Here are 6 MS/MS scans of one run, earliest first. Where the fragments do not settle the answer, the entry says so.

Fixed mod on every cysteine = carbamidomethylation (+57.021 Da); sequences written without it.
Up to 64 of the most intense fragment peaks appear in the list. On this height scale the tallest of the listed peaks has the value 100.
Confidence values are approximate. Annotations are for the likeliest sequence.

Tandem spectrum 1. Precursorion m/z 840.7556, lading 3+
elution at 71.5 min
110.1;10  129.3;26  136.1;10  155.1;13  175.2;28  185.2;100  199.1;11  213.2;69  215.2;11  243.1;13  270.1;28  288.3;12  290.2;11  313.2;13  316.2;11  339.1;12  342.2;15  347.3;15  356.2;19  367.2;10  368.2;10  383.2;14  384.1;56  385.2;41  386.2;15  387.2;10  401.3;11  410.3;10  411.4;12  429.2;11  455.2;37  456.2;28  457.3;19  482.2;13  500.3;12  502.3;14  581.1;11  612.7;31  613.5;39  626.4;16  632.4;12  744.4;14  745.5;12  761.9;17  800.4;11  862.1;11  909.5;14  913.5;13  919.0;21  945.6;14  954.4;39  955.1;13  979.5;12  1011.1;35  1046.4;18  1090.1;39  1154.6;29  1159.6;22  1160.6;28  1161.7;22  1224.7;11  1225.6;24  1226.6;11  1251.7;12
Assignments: 185.2 -> a2 | 213.2 -> b2 | 954.4 -> y18^2+ | 613.5 -> b6 | 1090.1 -> y21^2+ | 1011.1 -> y19^2+ | 1154.6 -> y22^2+ | 919.0 -> y17^2+ | 1046.4 -> y20^2+ | 761.9 -> y14^2+ | 342.2 -> b3 | 347.3 -> y3 | 909.5 -> b18^2+ | 913.5 -> y8 | 482.2 -> b5-H2O | 500.3 -> b5 | 429.2 -> b4 | 800.4 -> y7 | 862.1 -> y16^2+ | 110.1 -> imm. H
Candidate sequences:
#1 VLESAIANAEHNDGADID(-h2o)DLKVTK - 0.20
#2 VLESAIANAEHNDGADIDD(-h2o)LKVTK - 0.15
Precursor neutral mass: 2519.245 Da

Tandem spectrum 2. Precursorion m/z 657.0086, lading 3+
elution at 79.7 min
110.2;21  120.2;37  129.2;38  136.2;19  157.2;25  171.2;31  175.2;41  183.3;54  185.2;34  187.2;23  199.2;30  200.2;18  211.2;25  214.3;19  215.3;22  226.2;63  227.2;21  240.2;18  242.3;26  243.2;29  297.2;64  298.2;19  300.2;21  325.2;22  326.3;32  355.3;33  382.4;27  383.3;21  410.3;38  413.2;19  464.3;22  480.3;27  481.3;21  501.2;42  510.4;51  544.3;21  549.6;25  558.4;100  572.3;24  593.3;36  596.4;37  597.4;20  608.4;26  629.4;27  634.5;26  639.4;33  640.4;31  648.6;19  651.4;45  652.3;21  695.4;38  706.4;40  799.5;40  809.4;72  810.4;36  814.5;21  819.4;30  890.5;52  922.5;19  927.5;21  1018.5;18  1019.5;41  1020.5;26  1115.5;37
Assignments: 809.4 -> y6 | 510.4 -> y8^2+ | 651.4 -> b6 | 1019.5 -> y8 | 175.2 -> y1 | 695.4 -> y5 | 810.4 -> y6 13C | 355.3 -> b3 | 480.3 -> y3 | 1020.5 -> y8 13C | 608.4 -> y4 | 242.3 -> b2 | 652.3 -> b6 13C | 214.3 -> a2 | 922.5 -> y7
Candidate sequences:
#1 QLLPQAIADPLNSQSW(diox)R - 0.85
PTMs: dioxidation on W16 | Precursor neutral mass: 1968.004 Da

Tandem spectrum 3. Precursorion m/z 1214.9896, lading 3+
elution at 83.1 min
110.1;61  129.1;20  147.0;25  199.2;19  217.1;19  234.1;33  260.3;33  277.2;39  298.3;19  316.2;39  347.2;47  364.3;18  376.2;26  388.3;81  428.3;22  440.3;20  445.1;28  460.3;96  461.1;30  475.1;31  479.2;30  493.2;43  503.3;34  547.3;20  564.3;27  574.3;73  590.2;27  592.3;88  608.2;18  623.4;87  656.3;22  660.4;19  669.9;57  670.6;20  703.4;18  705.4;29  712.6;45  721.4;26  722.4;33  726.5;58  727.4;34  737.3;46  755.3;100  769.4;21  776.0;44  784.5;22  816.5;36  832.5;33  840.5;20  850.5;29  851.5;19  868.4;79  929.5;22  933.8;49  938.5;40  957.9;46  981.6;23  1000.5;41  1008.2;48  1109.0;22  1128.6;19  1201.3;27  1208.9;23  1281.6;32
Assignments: 388.3 -> y4 | 574.3 -> y6 | 110.1 -> imm. H | 726.5 -> b15^2+ | 669.9 -> b14^2+ | 933.8 -> y18^2+ | 1008.2 -> b20^2+ | 957.9 -> b19^2+ | 776.0 -> b16^2+ | 1000.5 -> y10 | 816.5 -> y8 | 503.3 -> y5 | 832.5 -> b17^2+ | 260.3 -> y2 | 1281.6 -> b13 | 1201.3 -> b24^2+ | 147.0 -> y1 | 1208.9 -> prec-H2O^3+ | 784.5 -> b8 | 428.3 -> b5 | 929.5 -> y9 | 1109.0 -> b22^2+ | 129.1 -> y1-H2O | 1128.6 -> y11 | 660.4 -> y19^3+
Candidate sequences:
#1 VAGEALSRPVVSDGIVLIHTSNGQLQALNQADGAIK isolated at M+1 - 0.40
#2 VAGEALSRPVVSDGIVLIHTSN(deam)GQLQALNQADGAIK - 0.30
#3 VAGEALSRPVVSDGLVLIHTSN(deam)GQLQALNQADGAIK - 0.15
Precursor neutral mass: 3641.947 Da (M+1 peak)

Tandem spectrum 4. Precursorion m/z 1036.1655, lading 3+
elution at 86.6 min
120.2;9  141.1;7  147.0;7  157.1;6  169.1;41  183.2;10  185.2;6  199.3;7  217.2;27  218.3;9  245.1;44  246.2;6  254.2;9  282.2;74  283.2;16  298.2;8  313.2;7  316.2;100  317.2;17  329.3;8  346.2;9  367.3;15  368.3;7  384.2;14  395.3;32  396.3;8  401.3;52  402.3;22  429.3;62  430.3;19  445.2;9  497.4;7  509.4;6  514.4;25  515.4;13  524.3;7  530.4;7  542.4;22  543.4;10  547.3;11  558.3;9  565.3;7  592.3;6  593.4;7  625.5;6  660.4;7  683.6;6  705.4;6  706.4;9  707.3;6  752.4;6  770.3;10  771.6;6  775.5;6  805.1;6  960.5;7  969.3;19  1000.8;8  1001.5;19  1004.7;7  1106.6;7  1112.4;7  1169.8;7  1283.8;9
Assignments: 316.2 -> b3 | 429.3 -> b4 | 401.3 -> a4 | 245.1 -> b2 | 217.2 -> a2 | 514.4 -> a5 | 542.4 -> b5 | 430.3 -> b4 13C | 543.4 -> b5 13C | 770.3 -> y6 | 346.2 -> y3 | 1000.8 -> y17^2+ | 298.2 -> b3-H2O | 1106.6 -> b11 | 147.0 -> y1 | 524.3 -> b5-H2O | 1112.4 -> y9 | 752.4 -> y6-H2O | 705.4 -> b6
Candidate sequences:
#1 FPAIIYGGSEAPIAIELDHDQVM(diox)NM(ox)QAK - 0.40
Precursor neutral mass: 3105.475 Da

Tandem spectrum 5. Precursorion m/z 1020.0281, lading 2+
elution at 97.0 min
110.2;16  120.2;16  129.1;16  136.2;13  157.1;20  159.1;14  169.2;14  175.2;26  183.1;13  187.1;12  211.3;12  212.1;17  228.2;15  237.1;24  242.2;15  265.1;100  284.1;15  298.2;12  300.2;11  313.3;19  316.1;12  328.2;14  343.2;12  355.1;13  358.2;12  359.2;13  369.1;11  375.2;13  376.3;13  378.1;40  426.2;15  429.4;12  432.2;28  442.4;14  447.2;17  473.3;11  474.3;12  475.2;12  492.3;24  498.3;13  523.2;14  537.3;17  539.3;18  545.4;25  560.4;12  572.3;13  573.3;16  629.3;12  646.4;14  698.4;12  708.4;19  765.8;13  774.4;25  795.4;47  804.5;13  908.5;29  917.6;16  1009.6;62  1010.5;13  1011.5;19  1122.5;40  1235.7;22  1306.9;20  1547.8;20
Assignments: 265.1 -> b2 | 1009.6 -> y9 | 795.4 -> y7 | 1122.5 -> y10 | 378.1 -> b3 | 908.5 -> y8 | 432.2 -> y4 | 175.2 -> y1 | 545.4 -> y5 | 774.4 -> y15^2+ | 492.3 -> b4 | 237.1 -> a2 | 1235.7 -> y11 | 1547.8 -> y15 | 157.1 -> y1-H2O | 708.4 -> y6 | 917.6 -> b9 | 646.4 -> b6 | 136.2 -> imm. Y | 375.2 -> y3 | 572.3 -> b5-NH3 | 804.5 -> b8 | 1010.5 -> y9 13C | 474.3 -> b4-H2O | 358.2 -> y3-NH3 | 629.3 -> b6-NH3
Candidate sequences:
#1 TM(diox)LNPGSALLTLSYLGAER - 0.85
PTMs: dioxidation on M2 | Precursor neutral mass: 2038.042 Da

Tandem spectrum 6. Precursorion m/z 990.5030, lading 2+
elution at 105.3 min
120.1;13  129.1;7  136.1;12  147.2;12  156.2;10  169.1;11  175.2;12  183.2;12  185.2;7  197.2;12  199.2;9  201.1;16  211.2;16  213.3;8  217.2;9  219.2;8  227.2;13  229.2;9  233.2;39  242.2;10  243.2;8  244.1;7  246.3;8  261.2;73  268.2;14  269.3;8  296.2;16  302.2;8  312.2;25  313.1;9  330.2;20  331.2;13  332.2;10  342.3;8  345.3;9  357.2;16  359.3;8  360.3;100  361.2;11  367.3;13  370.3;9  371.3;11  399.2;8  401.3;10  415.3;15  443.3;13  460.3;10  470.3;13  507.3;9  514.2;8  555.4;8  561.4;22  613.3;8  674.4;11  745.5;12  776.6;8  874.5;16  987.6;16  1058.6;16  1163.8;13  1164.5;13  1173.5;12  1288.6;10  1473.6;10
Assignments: 360.3 -> b3 | 261.2 -> b2 | 233.2 -> a2 | 561.4 -> y5 | 874.5 -> y8 | 987.6 -> y9 | 1058.6 -> y10 | 443.3 -> y4-NH3 | 331.2 -> y3 | 745.5 -> y7 | 1173.5 -> y11 | 147.2 -> y1 | 361.2 -> b3 13C | 674.4 -> b6-H2O or y6 | 1288.6 -> y12 or b12-H2O | 242.2 -> y2-H2O | 460.3 -> y4 | 1473.6 -> y14 | 507.3 -> b4 | 342.3 -> b3-H2O | 129.1 -> y1-H2O
Candidate sequences:
#1 M(ox)LVFGQDN(deam)AIEALTEAIK - 0.98
PTMs: oxidation on M1 and deamidation on N8 | Precursor neutral mass: 1978.991 Da

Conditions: The sample: organism: Salmonella enterica serovar Typhimurium; material: cells; medium: M9CA medium with glucose. Cleavage enzyme: trypsin. Mass spectrometer used: Orbitrap Fusion Lumos. Low-resolution MS/MS; allow 0.5 m/z on fragment masses.